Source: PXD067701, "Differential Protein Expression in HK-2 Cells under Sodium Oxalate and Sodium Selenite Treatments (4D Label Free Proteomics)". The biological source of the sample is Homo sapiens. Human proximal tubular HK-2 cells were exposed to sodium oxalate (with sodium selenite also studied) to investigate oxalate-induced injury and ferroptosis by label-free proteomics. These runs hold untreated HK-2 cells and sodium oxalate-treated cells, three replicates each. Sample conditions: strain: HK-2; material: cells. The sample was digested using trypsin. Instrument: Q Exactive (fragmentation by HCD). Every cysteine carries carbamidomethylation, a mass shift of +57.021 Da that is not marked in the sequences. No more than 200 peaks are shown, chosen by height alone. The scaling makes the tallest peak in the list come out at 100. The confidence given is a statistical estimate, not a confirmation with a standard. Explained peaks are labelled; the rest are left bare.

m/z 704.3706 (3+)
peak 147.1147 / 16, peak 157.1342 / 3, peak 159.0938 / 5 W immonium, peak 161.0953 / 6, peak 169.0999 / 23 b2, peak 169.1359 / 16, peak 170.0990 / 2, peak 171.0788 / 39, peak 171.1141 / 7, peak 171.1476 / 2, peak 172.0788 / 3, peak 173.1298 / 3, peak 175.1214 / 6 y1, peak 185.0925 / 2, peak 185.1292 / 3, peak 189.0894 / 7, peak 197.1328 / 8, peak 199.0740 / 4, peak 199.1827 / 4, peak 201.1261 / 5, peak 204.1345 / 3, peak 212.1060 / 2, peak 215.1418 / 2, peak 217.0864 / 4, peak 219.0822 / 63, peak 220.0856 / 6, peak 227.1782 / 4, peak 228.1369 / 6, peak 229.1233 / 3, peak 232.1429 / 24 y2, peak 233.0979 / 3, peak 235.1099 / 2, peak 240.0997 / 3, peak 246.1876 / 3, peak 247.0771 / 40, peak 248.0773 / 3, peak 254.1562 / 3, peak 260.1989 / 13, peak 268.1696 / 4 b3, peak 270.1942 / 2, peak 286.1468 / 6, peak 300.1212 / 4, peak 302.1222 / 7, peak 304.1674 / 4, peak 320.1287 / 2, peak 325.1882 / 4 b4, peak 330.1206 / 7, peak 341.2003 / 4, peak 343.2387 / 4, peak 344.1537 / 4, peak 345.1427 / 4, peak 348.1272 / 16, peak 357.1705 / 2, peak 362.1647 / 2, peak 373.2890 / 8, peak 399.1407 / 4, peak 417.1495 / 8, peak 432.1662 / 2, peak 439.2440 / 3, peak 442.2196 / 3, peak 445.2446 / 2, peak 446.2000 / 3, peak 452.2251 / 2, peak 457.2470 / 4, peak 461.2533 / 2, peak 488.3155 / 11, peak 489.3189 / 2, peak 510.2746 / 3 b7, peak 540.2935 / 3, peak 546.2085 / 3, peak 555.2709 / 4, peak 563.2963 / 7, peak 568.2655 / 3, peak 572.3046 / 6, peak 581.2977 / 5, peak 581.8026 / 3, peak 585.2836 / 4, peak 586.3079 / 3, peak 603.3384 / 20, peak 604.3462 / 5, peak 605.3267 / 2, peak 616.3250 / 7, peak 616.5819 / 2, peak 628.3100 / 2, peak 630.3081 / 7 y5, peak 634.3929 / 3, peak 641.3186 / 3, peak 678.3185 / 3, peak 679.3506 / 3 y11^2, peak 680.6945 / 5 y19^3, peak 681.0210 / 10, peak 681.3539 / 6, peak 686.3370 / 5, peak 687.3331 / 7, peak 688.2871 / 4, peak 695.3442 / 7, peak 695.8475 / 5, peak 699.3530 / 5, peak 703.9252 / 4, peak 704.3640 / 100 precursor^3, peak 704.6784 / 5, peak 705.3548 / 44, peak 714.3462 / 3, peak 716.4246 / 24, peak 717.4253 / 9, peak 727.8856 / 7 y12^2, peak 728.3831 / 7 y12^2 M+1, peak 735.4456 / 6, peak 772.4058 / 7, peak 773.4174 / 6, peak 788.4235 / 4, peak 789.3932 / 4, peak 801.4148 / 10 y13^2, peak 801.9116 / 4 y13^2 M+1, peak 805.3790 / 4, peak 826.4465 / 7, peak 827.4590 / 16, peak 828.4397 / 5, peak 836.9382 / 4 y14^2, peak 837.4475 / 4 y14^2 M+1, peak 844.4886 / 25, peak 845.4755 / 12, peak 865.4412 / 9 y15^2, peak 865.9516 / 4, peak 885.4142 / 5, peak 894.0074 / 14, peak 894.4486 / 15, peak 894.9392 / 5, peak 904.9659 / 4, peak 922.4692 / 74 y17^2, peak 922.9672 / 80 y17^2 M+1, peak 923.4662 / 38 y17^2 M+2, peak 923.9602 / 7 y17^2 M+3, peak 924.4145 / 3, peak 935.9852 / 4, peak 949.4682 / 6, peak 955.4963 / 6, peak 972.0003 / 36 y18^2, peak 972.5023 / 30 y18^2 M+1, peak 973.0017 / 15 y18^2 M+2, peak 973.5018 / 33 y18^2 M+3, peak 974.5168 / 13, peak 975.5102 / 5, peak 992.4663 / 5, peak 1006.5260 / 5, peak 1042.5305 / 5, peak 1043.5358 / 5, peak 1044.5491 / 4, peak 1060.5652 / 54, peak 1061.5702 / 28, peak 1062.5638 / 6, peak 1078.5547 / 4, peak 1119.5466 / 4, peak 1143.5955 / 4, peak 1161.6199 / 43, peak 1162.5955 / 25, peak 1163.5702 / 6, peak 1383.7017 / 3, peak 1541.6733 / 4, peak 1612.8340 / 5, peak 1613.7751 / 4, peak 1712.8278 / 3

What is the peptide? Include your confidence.
APVGGGAFPTIVEREPWDGR
Assignment confidence: 0.99
Runners-up: none